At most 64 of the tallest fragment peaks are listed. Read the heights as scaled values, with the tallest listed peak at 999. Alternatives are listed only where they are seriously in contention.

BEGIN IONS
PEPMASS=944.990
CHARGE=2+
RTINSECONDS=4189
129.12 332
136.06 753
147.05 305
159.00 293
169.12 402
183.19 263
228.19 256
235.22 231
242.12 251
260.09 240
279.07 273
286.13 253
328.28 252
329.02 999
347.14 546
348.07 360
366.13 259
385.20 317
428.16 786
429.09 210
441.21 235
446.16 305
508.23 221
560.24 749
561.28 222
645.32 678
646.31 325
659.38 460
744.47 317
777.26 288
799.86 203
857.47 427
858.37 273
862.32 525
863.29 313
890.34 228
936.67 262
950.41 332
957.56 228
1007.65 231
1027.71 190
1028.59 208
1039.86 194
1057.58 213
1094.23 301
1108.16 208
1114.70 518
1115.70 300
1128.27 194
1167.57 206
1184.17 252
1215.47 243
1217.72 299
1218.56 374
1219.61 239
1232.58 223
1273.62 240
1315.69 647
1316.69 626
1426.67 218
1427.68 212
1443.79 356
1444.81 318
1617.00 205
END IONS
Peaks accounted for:
147.05 y(1)
508.23 y(4)
645.32 y(5)
744.47 y(6)
857.47 y(7)
1027.71 y(9)
1114.70 y(10)
1315.69 y(12)
1443.79 y(13)
347.14 b(3)
446.16 b(4)
862.32 b(8)
129.12 y(1)-H2O
1426.67 y(13)-NH3
329.02 b(3)-H2O
428.16 b(4)-H2O
242.12 y(2)-H2O or b(2)-H2O
260.09 b(2) or y(2)
429.09 b(4)-H2O iso1
646.31 y(5) iso1
858.37 y(7) iso1
863.29 b(8) iso1
1115.70 y(10) iso1
1316.69 y(12) iso1
1427.68 y(13)-NH3 iso1
1444.81 y(13) iso1
Candidate sequences:
1) [Carbamyl]-SESVQSNSAVLVHFTLK - fairly high
Mods: carbamylation on the N-terminus | Intensity explained: 49% | Backbone bonds with an ion: 10 of 16 | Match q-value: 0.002 | Neutral mass: 1887.965 Da | Residues whose order the peaks leave open: S1-S3, S6-N7, A9-V10, F14-L16

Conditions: The digest was prepared with trypsin. How were the spectra acquired? On Orbitrap Fusion, using HCD. Expect fragment mass errors of up to 0.5 m/z.